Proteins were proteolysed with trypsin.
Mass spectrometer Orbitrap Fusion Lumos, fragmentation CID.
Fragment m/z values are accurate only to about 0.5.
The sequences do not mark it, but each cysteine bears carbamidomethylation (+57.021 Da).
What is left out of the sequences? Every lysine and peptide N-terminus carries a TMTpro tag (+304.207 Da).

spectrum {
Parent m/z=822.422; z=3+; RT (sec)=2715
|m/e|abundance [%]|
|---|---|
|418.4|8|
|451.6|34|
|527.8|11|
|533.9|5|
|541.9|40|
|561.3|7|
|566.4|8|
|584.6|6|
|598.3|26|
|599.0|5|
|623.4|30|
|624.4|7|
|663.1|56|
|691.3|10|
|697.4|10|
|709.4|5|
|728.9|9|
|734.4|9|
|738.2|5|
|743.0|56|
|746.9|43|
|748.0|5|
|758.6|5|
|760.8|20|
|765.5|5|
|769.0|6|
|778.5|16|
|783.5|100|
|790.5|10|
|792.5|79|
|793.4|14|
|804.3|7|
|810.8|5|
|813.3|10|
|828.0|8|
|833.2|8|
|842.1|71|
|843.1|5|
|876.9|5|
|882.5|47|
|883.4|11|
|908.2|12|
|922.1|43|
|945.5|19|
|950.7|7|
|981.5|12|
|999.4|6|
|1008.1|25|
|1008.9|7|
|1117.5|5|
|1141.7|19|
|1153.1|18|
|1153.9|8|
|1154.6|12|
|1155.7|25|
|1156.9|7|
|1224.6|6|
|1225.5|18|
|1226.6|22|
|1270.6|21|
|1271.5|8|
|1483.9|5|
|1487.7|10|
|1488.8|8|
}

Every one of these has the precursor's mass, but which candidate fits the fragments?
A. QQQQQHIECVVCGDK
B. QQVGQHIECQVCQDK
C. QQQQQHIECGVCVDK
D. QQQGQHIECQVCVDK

A, that is, QQQQQHIECVVCGDK. In terms of matched b and y ions, the counts are 20 for A, 8 for B, 14 for C and 5 for D.

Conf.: 0.99
Ions assigned:
451.6	y1 +K
566.4	y2 +D
623.4	y3 +G
783.5	y4 +C
882.5	y5 +V
981.5	y6 +V
1141.7	y7 +C
1270.6	y8 +E
760.8	y10++ +HI
561.3	b2 +QQ
945.5	b5 +QQQ
541.9	b6++ +H
598.3	b7++ +I
663.1	b8++ +E
743.0	b9++ +C
792.5	b10++ +V
842.1	b11++ +V
922.1	b12++ +C
950.7	b13++ +G
765.5	y4-H2O
833.2	b11-H2O++
1008.1	b14++ or y14-H2O++
624.4	y3 M+1
883.4	y5 M+1
1271.5	y8 M+1